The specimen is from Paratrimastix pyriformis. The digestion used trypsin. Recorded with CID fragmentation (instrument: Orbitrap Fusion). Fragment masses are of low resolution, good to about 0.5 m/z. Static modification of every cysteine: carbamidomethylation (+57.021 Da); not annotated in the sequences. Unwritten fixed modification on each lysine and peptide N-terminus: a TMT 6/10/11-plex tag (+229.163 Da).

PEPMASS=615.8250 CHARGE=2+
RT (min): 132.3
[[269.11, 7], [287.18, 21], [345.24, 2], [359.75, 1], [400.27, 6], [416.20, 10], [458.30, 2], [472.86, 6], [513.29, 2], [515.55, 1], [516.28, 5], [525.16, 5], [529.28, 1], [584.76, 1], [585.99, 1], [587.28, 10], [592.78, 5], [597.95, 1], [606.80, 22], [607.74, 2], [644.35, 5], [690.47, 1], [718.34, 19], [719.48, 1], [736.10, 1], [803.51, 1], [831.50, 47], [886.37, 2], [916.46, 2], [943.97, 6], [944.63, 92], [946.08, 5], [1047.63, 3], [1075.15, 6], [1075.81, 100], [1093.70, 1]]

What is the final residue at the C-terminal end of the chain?
Histidine, written H.

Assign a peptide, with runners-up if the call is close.
DLEMLLMH
Confidence in the match: 0.99
Not ruled out: none

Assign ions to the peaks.
269.11 y2-H2O, 287.18 y2, 345.24 b1, 400.27 y3, 458.30 b2, 513.29 y4, 587.28 b3, 606.80 prec-H2O++, 644.35 y5, 718.34 b4, 719.48 b4 M+1, 831.50 b5, 944.63 b6, 1047.63 a7